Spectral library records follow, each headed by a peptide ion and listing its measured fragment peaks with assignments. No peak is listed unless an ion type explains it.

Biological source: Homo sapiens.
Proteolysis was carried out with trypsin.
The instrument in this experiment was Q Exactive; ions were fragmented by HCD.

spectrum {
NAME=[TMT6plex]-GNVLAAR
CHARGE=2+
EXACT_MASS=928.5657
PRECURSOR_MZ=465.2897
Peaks
684.424 = 43% "b(5)"
643.390 = 3% "y(6)"
613.386 = 57% "b(4)"
500.303 = 100% "b(3)"
472.308 = 33% "a(3)"
430.278 = 9% "y(4)"
401.234 = 46% "b(2)"
373.240 = 5% "a(2)"
317.194 = 5% "y(3)"
300.166 = 10% "y(3)-NH3"
287.192 = 15% "b(1)"
259.197 = 4% "a(1)"
246.156 = 4% "y(2)"
230.170 = 52% "intact tag"
229.129 = 14% "y(2)-NH3"
214.118 = 3% "NV internal"
186.123 = 5% "NV-CO internal"
175.119 = 78% "y(1)"
158.092 = 31% "y(1)-NH3"
}
How sure: near certain

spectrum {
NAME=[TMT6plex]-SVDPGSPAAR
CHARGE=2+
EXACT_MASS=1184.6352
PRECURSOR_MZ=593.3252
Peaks
940.492 = 3% "b(8)"
772.403 = 9% "b(6)"
770.376 = 1% "y(8)"
754.392 = 6% "b(6)-H2O"
744.409 = 3% "a(6)"
685.371 = 5% "b(5)"
655.352 = 100% "y(7)"
638.324 = 6% "y(7)-NH3"
637.343 = 3% "y(7)-H2O"
531.298 = 61% "b(3)"
513.287 = 2% "b(3)-H2O"
481.240 = 3% "PGSPAA internal"
416.271 = 6% "b(2)"
414.246 = 4% "y(4)"
410.202 = 1% "PGSPA internal"
397.219 = 8% "y(4)-NH3"
388.275 = 5% "a(2)"
317.202 = 13% "b(1)"
289.207 = 4% "a(1)"
246.156 = 2% "y(2)"
240.134 = 2% "PAA internal"
230.170 = 14% "intact tag"
229.130 = 2% "y(2)-NH3"
175.119 = 13% "y(1)"
169.097 = 3% "PA internal"
158.092 = 3% "y(1)-NH3"
141.102 = 2% "PA-CO internal"
}
How sure: near certain

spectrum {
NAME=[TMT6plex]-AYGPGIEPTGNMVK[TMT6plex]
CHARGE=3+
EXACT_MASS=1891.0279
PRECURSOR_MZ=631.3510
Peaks
975.549 = 18% "y(7)"
958.523 = 4% "y(7)-NH3"
957.538 = 2% "y(7)-H2O"
917.492 = 44% "b(7)"
889.499 = 12% "a(7)"
878.496 = 11% "y(6)"
861.470 = 4% "y(6)-NH3"
788.450 = 39% "b(6)"
777.448 = 25% "y(5)"
760.458 = 34% "a(6)"
720.428 = 12% "y(4)"
703.400 = 3% "y(4)-NH3"
675.366 = 100% "b(5)"
647.372 = 10% "a(5)"
618.344 = 5% "b(4)"
606.384 = 26% "y(3)"
521.292 = 51% "b(3)"
501.211 = 4% "PTGNM internal"
488.277 = 4% "y(7)++"
479.765 = 2% "y(7)-NH3++"
475.344 = 65% "y(2)"
464.270 = 26% "b(2)"
436.275 = 8% "a(2)"
404.159 = 2% "TGNM internal"
376.275 = 74% "y(1)"
370.171 = 9% "PTGN internal"
303.112 = 2% "GNM internal"
301.207 = 24% "b(1)"
273.212 = 8% "a(1)"
273.119 = 6% "TGN internal"
256.128 = 3% "PTG internal"
255.108 = 2% "TGN-H2O internal"
238.119 = 8% "PTG-H2O internal"
230.170 = 36% "intact tag"
212.103 = 2% "GPG internal"
199.108 = 11% "PT internal"
181.097 = 7% "PT-H2O internal"
171.113 = 15% "GI internal"
159.076 = 2% "TG internal"
155.081 = 3% "GP internal"
}
How sure: near certain